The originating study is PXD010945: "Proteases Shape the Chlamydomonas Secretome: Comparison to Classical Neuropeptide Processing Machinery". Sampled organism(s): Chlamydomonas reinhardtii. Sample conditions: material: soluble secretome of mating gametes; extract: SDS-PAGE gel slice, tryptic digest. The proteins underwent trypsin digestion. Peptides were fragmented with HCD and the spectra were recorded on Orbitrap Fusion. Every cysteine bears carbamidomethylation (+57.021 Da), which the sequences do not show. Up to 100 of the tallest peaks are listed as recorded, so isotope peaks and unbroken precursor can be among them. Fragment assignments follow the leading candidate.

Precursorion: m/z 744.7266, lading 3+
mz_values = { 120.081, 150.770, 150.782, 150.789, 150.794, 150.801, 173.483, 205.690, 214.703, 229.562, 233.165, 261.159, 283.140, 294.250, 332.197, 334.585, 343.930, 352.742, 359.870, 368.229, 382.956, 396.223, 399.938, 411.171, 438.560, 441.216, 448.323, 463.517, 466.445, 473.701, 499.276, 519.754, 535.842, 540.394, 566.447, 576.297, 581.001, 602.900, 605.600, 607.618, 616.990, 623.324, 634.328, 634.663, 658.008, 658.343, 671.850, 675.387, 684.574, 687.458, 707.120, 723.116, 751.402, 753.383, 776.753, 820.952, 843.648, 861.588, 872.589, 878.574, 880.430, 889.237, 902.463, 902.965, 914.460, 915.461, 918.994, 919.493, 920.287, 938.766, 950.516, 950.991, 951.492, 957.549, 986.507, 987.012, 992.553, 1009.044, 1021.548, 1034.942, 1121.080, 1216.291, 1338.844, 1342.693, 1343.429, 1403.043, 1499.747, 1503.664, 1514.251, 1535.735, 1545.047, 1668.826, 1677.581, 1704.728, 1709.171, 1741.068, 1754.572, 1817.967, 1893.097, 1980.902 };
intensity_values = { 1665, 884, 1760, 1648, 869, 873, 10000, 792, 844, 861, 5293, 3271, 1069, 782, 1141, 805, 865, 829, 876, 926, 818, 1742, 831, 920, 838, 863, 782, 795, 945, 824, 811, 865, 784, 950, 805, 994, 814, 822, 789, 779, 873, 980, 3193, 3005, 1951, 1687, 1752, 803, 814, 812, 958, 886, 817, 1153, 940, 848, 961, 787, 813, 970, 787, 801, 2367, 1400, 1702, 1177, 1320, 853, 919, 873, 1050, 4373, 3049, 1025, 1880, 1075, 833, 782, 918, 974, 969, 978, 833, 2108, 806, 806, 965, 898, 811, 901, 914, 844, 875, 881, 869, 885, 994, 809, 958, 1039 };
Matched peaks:
950.516  y8+
1021.548  y9+ +A
623.324  y11++ +SH
1342.693  y12+ +P
671.850  y12++
753.383  y13++ +Y
902.463  y17++
950.991  y18++ +P
634.328  y18+++
986.507  y19++ +A
658.008  y19+++
261.159  b2+ +FL
332.197  b3+ +A
368.229  y3-NH3+
957.549  y9-CH4SO+
918.994  y18-CH4SO++
233.165  a2+
283.140  int(APGG)
396.223  int(PGGAL)
120.081  imm. F
634.663  y18+++ M+1
658.343  y19+++ M+1
902.965  y17++ M+1
919.493  y18-CH4SO++ M+1
951.492  y18++ M+1
987.012  y19++ M+1
Hits:
- FLAPGGALYPSHASIFM[Oxidation]APIR - probable
Modified residues: oxidation on M17 | Chemical formula: C105H158N26O26S | Bonds covered: 8 of 20 | Protein match: Protein arginine N-methyltransferase domain-containing protein (CHLRE_12g558100v5, A8JGX5) | Residues: 157-177 | Organism: Chlamydomonas reinhardtii | Precursor neutral mass: 2231.158 Da